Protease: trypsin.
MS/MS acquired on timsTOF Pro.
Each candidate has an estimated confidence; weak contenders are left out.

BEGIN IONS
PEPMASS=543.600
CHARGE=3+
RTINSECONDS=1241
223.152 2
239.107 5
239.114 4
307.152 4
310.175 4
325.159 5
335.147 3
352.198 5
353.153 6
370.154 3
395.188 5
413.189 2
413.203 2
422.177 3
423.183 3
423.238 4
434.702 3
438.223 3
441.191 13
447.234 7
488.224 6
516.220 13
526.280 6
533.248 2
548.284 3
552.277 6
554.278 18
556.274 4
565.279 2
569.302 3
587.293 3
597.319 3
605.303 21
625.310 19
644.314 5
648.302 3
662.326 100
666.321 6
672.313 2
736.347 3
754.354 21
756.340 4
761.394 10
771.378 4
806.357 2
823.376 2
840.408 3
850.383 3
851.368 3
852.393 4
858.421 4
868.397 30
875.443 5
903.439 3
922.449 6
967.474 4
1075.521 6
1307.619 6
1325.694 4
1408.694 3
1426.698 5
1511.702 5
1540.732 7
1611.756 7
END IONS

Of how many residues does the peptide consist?
15 residues long.

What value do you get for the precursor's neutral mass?
The value is 1627.778 Da, the product of (m/z − 1.00728) and 3.

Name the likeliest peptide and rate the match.
AMTHIAENVGGTHYK (prob. 99%)

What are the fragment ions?
y6 = 662.33 | b8 = 868.40 | y5 = 605.30 | b7 = 754.35 | b6 = 625.31 | b5 = 554.28 | b4 = 441.19 | y7 = 761.39 | y3 = 447.23 | y14-NH3 = 1540.73 | a5 = 526.28 | y10 = 1075.52 | y8 = 875.44 | y6-H2O = 644.31 | internal-THI = 352.20 | y13 = 1426.70 | internal-TH = 239.11 | y2 = 310.18 | internal-THIA = 423.24 | y8-NH3 = 858.42 | b9 = 967.47 | b8++ = 434.70 | b4-H2O = 423.18 | internal-MTH = 370.15 | y8++ = 438.22 | b8-H2O = 850.38 | b8-NH3 = 851.37 | y5-H2O = 587.29 | y4 = 548.28 | b7-H2O = 736.35 | a8 = 840.41 | a6 = 597.32 | y13-H2O = 1408.69

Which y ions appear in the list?
y2, y3, y4, y5, y6, y7, y8, y10 and y13.